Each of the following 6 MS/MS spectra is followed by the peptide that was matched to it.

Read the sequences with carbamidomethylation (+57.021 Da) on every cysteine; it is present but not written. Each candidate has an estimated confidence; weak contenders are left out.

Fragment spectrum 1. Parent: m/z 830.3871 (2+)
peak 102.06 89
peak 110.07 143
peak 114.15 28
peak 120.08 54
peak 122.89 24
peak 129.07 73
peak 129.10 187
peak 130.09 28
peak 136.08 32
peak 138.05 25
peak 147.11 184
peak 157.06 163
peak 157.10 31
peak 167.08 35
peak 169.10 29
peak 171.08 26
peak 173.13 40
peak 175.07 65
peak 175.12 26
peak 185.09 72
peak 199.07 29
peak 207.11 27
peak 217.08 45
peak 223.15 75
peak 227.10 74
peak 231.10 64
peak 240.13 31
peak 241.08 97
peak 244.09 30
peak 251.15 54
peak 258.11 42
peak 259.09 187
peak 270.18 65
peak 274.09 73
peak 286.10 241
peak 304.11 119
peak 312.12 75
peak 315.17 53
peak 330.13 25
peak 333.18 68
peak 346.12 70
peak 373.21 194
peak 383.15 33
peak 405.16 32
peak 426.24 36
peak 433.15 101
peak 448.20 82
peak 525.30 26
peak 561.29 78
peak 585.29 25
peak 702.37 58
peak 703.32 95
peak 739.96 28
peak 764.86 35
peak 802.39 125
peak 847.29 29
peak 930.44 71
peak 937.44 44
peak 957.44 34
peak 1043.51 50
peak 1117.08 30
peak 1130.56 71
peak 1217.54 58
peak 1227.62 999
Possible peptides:
1. SSEEPSLQVNSEPEK | 99%
What each peak is:
peak 102.06 89 imm. E
peak 110.07 143 unassigned
peak 114.15 28 unassigned
peak 120.08 54 unassigned
peak 122.89 24 unassigned
peak 129.07 73 unassigned
peak 129.10 187 y1-18
peak 130.09 28 y1-17
peak 136.08 32 unassigned
peak 138.05 25 unassigned
peak 147.11 184 y1
peak 157.06 163 b2-18
peak 157.10 31 internal PS-28
peak 167.08 35 internal PS-18
peak 169.10 29 unassigned
peak 171.08 26 unassigned
peak 173.13 40 unassigned
peak 175.07 65 b2
peak 175.12 26 unassigned
peak 185.09 72 internal PS
peak 199.07 29 internal SE-18
peak 207.11 27 unassigned
peak 217.08 45 internal SE
peak 223.15 75 unassigned
peak 227.10 74 internal EP
peak 231.10 64 internal EE-28
peak 240.13 31 unassigned
peak 241.08 97 internal EE-18
peak 244.09 30 unassigned
peak 251.15 54 unassigned
peak 258.11 42 unassigned
peak 259.09 187 internal EE
peak 270.18 65 unassigned
peak 274.09 73 unassigned
peak 286.10 241 b3-18
peak 304.11 119 b3
peak 312.12 75 unassigned
peak 315.17 53 unassigned
peak 330.13 25 unassigned
peak 333.18 68 unassigned
peak 346.12 70 internal SEE
peak 373.21 194 y3
peak 383.15 33 unassigned
peak 405.16 32 unassigned
peak 426.24 36 unassigned
peak 433.15 101 b4
peak 448.20 82 unassigned
peak 525.30 26 internal PSLQV
peak 561.29 78 unassigned
peak 585.29 25 unassigned
peak 702.37 58 unassigned
peak 703.32 95 y6
peak 739.96 28 unassigned
peak 764.86 35 unassigned
peak 802.39 125 y7
peak 847.29 29 unassigned
peak 930.44 71 y8
peak 937.44 44 unassigned
peak 957.44 34 b9
peak 1043.51 50 y9
peak 1117.08 30 unassigned
peak 1130.56 71 y10
peak 1217.54 58 unassigned
peak 1227.62 999 y11

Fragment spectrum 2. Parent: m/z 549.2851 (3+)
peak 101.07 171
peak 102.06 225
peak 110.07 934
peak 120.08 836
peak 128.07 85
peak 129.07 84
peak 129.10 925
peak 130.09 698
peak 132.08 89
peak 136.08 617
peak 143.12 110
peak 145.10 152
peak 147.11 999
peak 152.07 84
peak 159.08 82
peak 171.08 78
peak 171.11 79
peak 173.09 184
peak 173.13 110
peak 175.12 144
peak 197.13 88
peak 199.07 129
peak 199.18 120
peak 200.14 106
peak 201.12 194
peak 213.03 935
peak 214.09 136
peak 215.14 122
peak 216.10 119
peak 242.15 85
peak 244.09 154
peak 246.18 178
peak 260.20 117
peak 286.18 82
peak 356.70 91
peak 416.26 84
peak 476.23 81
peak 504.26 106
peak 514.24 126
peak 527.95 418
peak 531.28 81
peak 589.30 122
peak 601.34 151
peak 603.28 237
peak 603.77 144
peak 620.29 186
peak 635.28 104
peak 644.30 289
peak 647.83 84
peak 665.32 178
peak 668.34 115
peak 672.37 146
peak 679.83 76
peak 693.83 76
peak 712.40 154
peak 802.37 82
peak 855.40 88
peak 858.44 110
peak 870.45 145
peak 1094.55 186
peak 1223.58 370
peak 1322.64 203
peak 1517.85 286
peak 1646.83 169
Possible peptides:
1. ERM(ox)AIM(ox)GIHSEVLK | 90%
What each peak is:
peak 101.07 171 unassigned
peak 102.06 225 a1
peak 110.07 934 imm. H
peak 120.08 836 unassigned
peak 128.07 85 unassigned
peak 129.07 84 unassigned
peak 129.10 925 y1-18
peak 130.09 698 y1-17
peak 132.08 89 unassigned
peak 136.08 617 unassigned
peak 143.12 110 unassigned
peak 145.10 152 unassigned
peak 147.11 999 y1
peak 152.07 84 unassigned
peak 159.08 82 unassigned
peak 171.08 78 unassigned
peak 171.11 79 unassigned
peak 173.09 184 unassigned
peak 173.13 110 unassigned
peak 175.12 144 unassigned
peak 197.13 88 unassigned
peak 199.07 129 unassigned
peak 199.18 120 unassigned
peak 200.14 106 unassigned
peak 201.12 194 unassigned
peak 213.03 935 unassigned
peak 214.09 136 unassigned
peak 215.14 122 unassigned
peak 216.10 119 unassigned
peak 242.15 85 unassigned
peak 244.09 154 unassigned
peak 246.18 178 unassigned
peak 260.20 117 y2
peak 286.18 82 unassigned
peak 356.70 91 y6^2
peak 416.26 84 unassigned
peak 476.23 81 unassigned
peak 504.26 106 unassigned
peak 514.24 126 unassigned
peak 527.95 418 p-64^3
peak 531.28 81 unassigned
peak 589.30 122 unassigned
peak 601.34 151 unassigned
peak 603.28 237 unassigned
peak 603.77 144 unassigned
peak 620.29 186 unassigned
peak 635.28 104 unassigned
peak 644.30 289 b11^2
peak 647.83 84 unassigned
peak 665.32 178 unassigned
peak 668.34 115 unassigned
peak 672.37 146 unassigned
peak 679.83 76 unassigned
peak 693.83 76 b12^2
peak 712.40 154 y6
peak 802.37 82 unassigned
peak 855.40 88 unassigned
peak 858.44 110 unassigned
peak 870.45 145 b8-64
peak 1094.55 186 b10-64
peak 1223.58 370 b11-64
peak 1322.64 203 b12-64
peak 1517.85 286 unassigned
peak 1646.83 169 unassigned

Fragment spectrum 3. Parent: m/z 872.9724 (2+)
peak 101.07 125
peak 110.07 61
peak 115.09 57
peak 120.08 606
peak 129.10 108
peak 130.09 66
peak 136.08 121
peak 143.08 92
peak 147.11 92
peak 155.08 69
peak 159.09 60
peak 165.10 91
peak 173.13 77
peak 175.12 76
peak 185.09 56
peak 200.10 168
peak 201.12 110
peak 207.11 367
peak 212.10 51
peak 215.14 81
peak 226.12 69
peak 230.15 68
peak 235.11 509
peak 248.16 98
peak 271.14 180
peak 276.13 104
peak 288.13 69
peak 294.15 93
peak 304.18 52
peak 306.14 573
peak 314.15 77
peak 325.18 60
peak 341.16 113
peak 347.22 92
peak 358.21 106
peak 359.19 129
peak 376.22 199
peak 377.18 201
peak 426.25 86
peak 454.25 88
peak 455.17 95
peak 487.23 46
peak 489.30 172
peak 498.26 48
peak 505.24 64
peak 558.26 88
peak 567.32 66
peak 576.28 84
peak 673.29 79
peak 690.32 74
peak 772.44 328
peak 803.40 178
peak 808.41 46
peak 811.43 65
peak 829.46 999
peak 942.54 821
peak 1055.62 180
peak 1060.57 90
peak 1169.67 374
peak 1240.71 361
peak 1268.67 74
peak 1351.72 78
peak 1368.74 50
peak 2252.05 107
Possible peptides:
1. SFAAQANIIGPWIQTK | 99%
What each peak is:
peak 101.07 125 imm. Q
peak 110.07 61 unassigned
peak 115.09 57 internal AA-28
peak 120.08 606 imm. F
peak 129.10 108 y1-18
peak 130.09 66 y1-17
peak 136.08 121 unassigned
peak 143.08 92 internal AA
peak 147.11 92 y1
peak 155.08 69 internal GP
peak 159.09 60 imm. W
peak 165.10 91 unassigned
peak 173.13 77 unassigned
peak 175.12 76 unassigned
peak 185.09 56 unassigned
peak 200.10 168 internal AQ
peak 201.12 110 unassigned
peak 207.11 367 a2
peak 212.10 51 unassigned
peak 215.14 81 unassigned
peak 226.12 69 unassigned
peak 230.15 68 y2-18
peak 235.11 509 b2
peak 248.16 98 y2
peak 271.14 180 internal AAQ
peak 276.13 104 unassigned
peak 288.13 69 b3-18
peak 294.15 93 unassigned
peak 304.18 52 unassigned
peak 306.14 573 b3
peak 314.15 77 internal QAN
peak 325.18 60 unassigned
peak 341.16 113 internal GPW
peak 347.22 92 unassigned
peak 358.21 106 y3-18
peak 359.19 129 y3-17
peak 376.22 199 y3
peak 377.18 201 b4
peak 426.25 86 unassigned
peak 454.25 88 internal IGPW
peak 455.17 95 unassigned
peak 487.23 46 b5-18
peak 489.30 172 y4
peak 498.26 48 unassigned
peak 505.24 64 b5
peak 558.26 88 b6-18
peak 567.32 66 unassigned
peak 576.28 84 b6
peak 673.29 79 b7-17
peak 690.32 74 b7
peak 772.44 328 y6
peak 803.40 178 b8
peak 808.41 46 unassigned
peak 811.43 65 y7-18
peak 829.46 999 y7
peak 942.54 821 y8
peak 1055.62 180 y9
peak 1060.57 90 unassigned
peak 1169.67 374 y10
peak 1240.71 361 y11
peak 1268.67 74 unassigned
peak 1351.72 78 b13-18
peak 1368.74 50 unassigned
peak 2252.05 107 unassigned

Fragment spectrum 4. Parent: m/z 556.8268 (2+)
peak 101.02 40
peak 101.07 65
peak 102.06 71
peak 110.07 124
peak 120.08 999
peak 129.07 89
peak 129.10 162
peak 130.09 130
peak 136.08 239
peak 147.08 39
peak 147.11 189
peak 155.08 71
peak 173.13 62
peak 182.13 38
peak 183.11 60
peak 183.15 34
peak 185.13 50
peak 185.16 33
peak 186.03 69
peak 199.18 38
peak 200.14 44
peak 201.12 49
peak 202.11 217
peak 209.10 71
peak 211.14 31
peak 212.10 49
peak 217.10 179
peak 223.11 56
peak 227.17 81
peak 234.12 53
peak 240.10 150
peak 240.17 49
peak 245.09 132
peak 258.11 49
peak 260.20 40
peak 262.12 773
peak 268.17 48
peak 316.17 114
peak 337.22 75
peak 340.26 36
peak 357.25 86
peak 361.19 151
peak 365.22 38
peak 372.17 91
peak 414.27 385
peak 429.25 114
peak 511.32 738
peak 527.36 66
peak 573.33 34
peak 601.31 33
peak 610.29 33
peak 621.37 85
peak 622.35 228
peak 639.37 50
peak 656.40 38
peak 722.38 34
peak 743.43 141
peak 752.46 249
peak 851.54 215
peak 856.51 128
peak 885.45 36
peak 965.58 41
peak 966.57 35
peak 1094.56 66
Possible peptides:
1. FNVIQPGPIK | 99%
What each peak is:
peak 101.02 40 unassigned
peak 101.07 65 imm. Q
peak 102.06 71 unassigned
peak 110.07 124 unassigned
peak 120.08 999 imm. F
peak 129.07 89 unassigned
peak 129.10 162 y1-18
peak 130.09 130 y1-17
peak 136.08 239 unassigned
peak 147.08 39 unassigned
peak 147.11 189 y1
peak 155.08 71 internal PG
peak 173.13 62 unassigned
peak 182.13 38 unassigned
peak 183.11 60 unassigned
peak 183.15 34 internal PI-28
peak 185.13 50 unassigned
peak 185.16 33 unassigned
peak 186.03 69 unassigned
peak 199.18 38 unassigned
peak 200.14 44 unassigned
peak 201.12 49 unassigned
peak 202.11 217 unassigned
peak 209.10 71 unassigned
peak 211.14 31 internal PI
peak 212.10 49 unassigned
peak 217.10 179 unassigned
peak 223.11 56 unassigned
peak 227.17 81 unassigned
peak 234.12 53 a2
peak 240.10 150 unassigned
peak 240.17 49 unassigned
peak 245.09 132 b2-17
peak 258.11 49 unassigned
peak 260.20 40 y2
peak 262.12 773 b2
peak 268.17 48 internal GPI
peak 316.17 114 unassigned
peak 337.22 75 unassigned
peak 340.26 36 unassigned
peak 357.25 86 y3
peak 361.19 151 b3
peak 365.22 38 internal PGPI
peak 372.17 91 unassigned
peak 414.27 385 y4
peak 429.25 114 unassigned
peak 511.32 738 y5
peak 527.36 66 unassigned
peak 573.33 34 unassigned
peak 601.31 33 unassigned
peak 610.29 33 unassigned
peak 621.37 85 unassigned
peak 622.35 228 y6-17
peak 639.37 50 unassigned
peak 656.40 38 unassigned
peak 722.38 34 unassigned
peak 743.43 141 unassigned
peak 752.46 249 y7
peak 851.54 215 y8
peak 856.51 128 unassigned
peak 885.45 36 unassigned
peak 965.58 41 y9
peak 966.57 35 unassigned
peak 1094.56 66 unassigned

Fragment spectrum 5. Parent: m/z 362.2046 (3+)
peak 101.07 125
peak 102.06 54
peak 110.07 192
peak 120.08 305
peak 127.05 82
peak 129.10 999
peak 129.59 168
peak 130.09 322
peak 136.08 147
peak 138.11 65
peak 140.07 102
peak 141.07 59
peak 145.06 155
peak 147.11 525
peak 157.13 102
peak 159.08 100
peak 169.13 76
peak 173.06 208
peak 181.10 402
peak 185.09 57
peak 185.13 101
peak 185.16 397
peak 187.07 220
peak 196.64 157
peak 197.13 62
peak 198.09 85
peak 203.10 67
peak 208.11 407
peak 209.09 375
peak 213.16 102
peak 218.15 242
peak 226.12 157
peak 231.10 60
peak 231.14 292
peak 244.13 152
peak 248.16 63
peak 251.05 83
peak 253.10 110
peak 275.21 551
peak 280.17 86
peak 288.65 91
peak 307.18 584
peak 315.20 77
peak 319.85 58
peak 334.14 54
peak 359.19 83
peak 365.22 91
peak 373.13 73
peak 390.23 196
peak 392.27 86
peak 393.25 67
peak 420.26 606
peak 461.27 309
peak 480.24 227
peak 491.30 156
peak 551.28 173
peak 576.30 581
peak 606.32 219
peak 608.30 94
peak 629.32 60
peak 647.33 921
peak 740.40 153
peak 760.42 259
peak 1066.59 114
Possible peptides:
1. QPVIADADKK | 99%
What each peak is:
peak 101.07 125 a1
peak 102.06 54 unassigned
peak 110.07 192 unassigned
peak 120.08 305 unassigned
peak 127.05 82 unassigned
peak 129.10 999 y1-18
peak 129.59 168 y2-17^2
peak 130.09 322 y1-17
peak 136.08 147 unassigned
peak 138.11 65 y2^2
peak 140.07 102 unassigned
peak 141.07 59 unassigned
peak 145.06 155 unassigned
peak 147.11 525 y1
peak 157.13 102 internal IA-28
peak 159.08 100 internal AD-28
peak 169.13 76 internal PV-28
peak 173.06 208 unassigned
peak 181.10 402 unassigned
peak 185.09 57 unassigned
peak 185.13 101 internal IA
peak 185.16 397 internal VI-28
peak 187.07 220 internal AD
peak 196.64 157 unassigned
peak 197.13 62 internal PV
peak 198.09 85 unassigned
peak 203.10 67 unassigned
peak 208.11 407 b2-18
peak 209.09 375 b2-17
peak 213.16 102 internal VI
peak 218.15 242 unassigned
peak 226.12 157 b2
peak 231.10 60 unassigned
peak 231.14 292 y4^2
peak 244.13 152 internal DK
peak 248.16 63 unassigned
peak 251.05 83 unassigned
peak 253.10 110 unassigned
peak 275.21 551 y2
peak 280.17 86 unassigned
peak 288.65 91 y5^2
peak 307.18 584 b3-18
peak 315.20 77 unassigned
peak 319.85 58 unassigned
peak 334.14 54 unassigned
peak 359.19 83 unassigned
peak 365.22 91 unassigned
peak 373.13 73 internal ADAD
peak 390.23 196 y3
peak 392.27 86 unassigned
peak 393.25 67 unassigned
peak 420.26 606 b4-18
peak 461.27 309 y4
peak 480.24 227 unassigned
peak 491.30 156 b5-18
peak 551.28 173 unassigned
peak 576.30 581 y5
peak 606.32 219 b6-18
peak 608.30 94 unassigned
peak 629.32 60 y6-18
peak 647.33 921 y6
peak 740.40 153 unassigned
peak 760.42 259 y7
peak 1066.59 114 unassigned

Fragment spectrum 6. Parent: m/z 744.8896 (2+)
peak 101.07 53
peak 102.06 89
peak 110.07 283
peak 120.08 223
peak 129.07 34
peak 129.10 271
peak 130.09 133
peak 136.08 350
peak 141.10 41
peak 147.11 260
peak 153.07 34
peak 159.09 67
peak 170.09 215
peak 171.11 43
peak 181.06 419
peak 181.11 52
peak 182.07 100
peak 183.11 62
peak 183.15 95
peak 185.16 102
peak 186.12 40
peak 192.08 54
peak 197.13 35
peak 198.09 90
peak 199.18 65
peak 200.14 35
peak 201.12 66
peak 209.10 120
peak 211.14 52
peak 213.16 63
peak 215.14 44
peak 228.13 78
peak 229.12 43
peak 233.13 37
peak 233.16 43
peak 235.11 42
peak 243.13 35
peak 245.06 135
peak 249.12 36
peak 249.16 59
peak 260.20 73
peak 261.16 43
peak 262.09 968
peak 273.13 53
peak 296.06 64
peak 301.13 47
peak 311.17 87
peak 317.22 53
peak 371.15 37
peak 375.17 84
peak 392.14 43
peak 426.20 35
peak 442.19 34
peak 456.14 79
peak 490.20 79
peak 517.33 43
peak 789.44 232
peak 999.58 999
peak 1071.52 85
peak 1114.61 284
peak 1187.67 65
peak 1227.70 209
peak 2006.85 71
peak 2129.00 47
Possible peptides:
1. NM(ox)IDPLGTNSLGLK | 99%
What each peak is:
peak 101.07 53 unassigned
peak 102.06 89 unassigned
peak 110.07 283 unassigned
peak 120.08 223 unassigned
peak 129.07 34 unassigned
peak 129.10 271 y1-18
peak 130.09 133 y1-17
peak 136.08 350 unassigned
peak 141.10 41 unassigned
peak 147.11 260 y1
peak 153.07 34 unassigned
peak 159.09 67 unassigned
peak 170.09 215 unassigned
peak 171.11 43 internal LG
peak 181.06 419 unassigned
peak 181.11 52 unassigned
peak 182.07 100 unassigned
peak 183.11 62 internal SL-18
peak 183.15 95 internal PL-28
peak 185.16 102 unassigned
peak 186.12 40 unassigned
peak 192.08 54 unassigned
peak 197.13 35 unassigned
peak 198.09 90 b2-64
peak 199.18 65 unassigned
peak 200.14 35 unassigned
peak 201.12 66 internal SL
peak 209.10 120 unassigned
peak 211.14 52 internal PL
peak 213.16 63 unassigned
peak 215.14 44 unassigned
peak 228.13 78 unassigned
peak 229.12 43 internal ID
peak 233.13 37 unassigned
peak 233.16 43 unassigned
peak 235.11 42 unassigned
peak 243.13 35 unassigned
peak 245.06 135 b2-17
peak 249.12 36 unassigned
peak 249.16 59 unassigned
peak 260.20 73 y2
peak 261.16 43 unassigned
peak 262.09 968 b2
peak 273.13 53 unassigned
peak 296.06 64 unassigned
peak 301.13 47 unassigned
peak 311.17 87 b3-64
peak 317.22 53 y3
peak 371.15 37 unassigned
peak 375.17 84 b3
peak 392.14 43 unassigned
peak 426.20 35 b4-64
peak 442.19 34 unassigned
peak 456.14 79 unassigned
peak 490.20 79 b4
peak 517.33 43 y5
peak 789.44 232 y8
peak 999.58 999 y10
peak 1071.52 85 unassigned
peak 1114.61 284 y11
peak 1187.67 65 unassigned
peak 1227.70 209 y12
peak 2006.85 71 unassigned
peak 2129.00 47 unassigned

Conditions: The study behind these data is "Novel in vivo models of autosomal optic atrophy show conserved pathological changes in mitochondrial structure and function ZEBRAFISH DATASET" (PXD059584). In terms of species, the sample is from Danio rerio. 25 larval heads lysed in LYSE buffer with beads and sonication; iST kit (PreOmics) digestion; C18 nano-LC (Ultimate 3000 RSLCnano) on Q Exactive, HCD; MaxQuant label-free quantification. The proteins had been digested by trypsin. Instrument used: Q Exactive. Note that fragments of known charge are reported as if singly charged.